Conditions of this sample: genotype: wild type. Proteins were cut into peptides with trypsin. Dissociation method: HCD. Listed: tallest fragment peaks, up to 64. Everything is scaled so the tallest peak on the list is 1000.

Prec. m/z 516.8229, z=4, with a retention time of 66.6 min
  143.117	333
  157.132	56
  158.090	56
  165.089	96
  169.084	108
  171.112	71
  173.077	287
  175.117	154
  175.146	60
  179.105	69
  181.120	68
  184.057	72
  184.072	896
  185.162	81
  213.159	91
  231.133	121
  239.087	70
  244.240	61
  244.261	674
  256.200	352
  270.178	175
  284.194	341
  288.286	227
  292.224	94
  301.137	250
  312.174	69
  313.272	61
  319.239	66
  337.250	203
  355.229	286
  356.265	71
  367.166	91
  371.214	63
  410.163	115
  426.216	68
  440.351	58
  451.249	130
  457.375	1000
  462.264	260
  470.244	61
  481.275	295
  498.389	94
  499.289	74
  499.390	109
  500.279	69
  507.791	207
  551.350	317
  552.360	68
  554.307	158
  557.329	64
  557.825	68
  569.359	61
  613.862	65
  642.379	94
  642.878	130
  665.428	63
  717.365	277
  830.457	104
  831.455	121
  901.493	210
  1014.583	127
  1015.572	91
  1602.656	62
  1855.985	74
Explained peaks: 175.117: y1, 312.174: y2, 426.216: y3, 554.307: y4, 717.365: y5, 830.457: y6, 901.493: y7, 451.249: y7++, 1014.583: y8, 507.791: y8++, 557.329: y9++, 613.862: y10++, 642.379: y11++, 171.112: b1, 284.194: b2, 355.229: b3, 569.359: b5, 158.090: y1-NH3, 499.289: y8-NH3++, 551.350: b5-H2O, 143.117: a1, 256.200: a2, 270.178: int(LVG), 557.825: y9++ iso1, 642.878: y11++ iso1
Ranking:
1) [Carbamidomethyl]-LLALTLVGLVLALYKNHR | 0.85
2) anything else | 0.15
Matched intensity: 38% | Backbone bonds with an ion: 15 of 17 | Measured neutral mass: 2063.262 Da | Order not shown by the fragments: L4-T5, L6-V7